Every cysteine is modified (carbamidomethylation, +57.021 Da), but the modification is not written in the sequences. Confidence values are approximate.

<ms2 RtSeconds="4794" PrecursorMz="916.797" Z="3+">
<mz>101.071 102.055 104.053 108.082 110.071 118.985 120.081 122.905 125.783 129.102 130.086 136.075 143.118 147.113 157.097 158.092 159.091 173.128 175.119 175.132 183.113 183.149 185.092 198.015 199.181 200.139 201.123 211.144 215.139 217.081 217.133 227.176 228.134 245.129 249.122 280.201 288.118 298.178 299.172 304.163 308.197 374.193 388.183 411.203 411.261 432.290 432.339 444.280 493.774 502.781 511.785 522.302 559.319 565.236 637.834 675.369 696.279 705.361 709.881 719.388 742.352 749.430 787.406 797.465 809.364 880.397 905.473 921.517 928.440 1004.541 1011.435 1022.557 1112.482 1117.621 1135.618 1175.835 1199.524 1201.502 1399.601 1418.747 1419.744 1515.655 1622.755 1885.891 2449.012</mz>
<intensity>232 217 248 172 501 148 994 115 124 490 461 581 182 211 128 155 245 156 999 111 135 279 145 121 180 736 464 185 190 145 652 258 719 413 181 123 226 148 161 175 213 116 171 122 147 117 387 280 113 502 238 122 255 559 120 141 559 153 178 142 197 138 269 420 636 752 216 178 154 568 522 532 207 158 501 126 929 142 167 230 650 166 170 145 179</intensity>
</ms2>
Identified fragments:
175.119,y1
1199.524,y10
880.397,y7
228.134,internal GGL
809.364,y6
1004.541,b11-H2O
696.279,y5
565.236,y4
1022.557,b11
1011.435,y8
502.781,b11-H2O++
110.071,imm. H
559.319,b12-H2O++
104.053,imm. M
511.785,b11++
1418.747,b15-H2O
102.055,imm. E
1112.482,y9
143.118,a2
709.881,b15-H2O++
921.517,b10
304.163,y2
388.183,y3-NH3
1117.621,b12-H2O
158.092,y1-NH3
675.369,b14++
749.430,b8
522.302,b5
Best candidate: LGTLHGGLTATLVDSISTMALMCTER
Posterior probability: 99%
Mods: only the fixed ones | Monoisotopic mass: 2747.3656 Da | Explained intensity: 43% | Backbone bonds with an ion: 14 of 25 | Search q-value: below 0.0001 | Taxon: Mus musculus | Neutral mass: 2747.369 Da

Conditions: Sample from Mus musculus. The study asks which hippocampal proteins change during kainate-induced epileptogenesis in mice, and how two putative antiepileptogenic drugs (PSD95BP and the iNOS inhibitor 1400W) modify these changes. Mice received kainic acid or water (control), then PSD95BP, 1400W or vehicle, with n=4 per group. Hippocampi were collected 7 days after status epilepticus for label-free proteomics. Conditions of this sample: strain: C57BL/6J; material: hippocampus; time: 7 days after status epilepticus induction. Protease used: trypsin. Acquisition was done on Q Exactive.